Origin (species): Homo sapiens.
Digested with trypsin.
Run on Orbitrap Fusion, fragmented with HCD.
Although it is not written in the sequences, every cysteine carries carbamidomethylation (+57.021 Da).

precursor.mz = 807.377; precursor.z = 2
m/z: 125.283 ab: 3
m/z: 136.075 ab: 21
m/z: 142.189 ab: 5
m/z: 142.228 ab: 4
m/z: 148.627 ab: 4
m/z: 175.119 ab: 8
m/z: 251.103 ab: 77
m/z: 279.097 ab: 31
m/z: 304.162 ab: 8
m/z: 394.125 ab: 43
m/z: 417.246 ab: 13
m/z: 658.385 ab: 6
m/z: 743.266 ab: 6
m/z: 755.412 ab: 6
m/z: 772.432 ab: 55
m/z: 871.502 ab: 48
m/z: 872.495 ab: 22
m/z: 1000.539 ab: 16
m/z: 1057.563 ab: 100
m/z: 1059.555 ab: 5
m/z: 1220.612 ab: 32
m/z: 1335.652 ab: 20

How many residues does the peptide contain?
Number of residues: 13.

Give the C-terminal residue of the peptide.
Arginine (R)

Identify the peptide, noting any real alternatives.
DYDYGEVNQLLER, 99%

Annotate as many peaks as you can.
136.075: imm Y
175.119: y1
251.103: a2
279.097: b2
304.162: y2
394.125: b3
417.246: y3
658.385: y5
755.412: y6-NH3
772.432: y6
871.502: y7
1000.539: y8
1057.563: y9
1220.612: y10
1335.652: y11

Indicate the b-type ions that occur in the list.
b2 and b3.

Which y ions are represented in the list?
y1, y2, y3, y5, y6, y7, y8, y9, y10 and y11.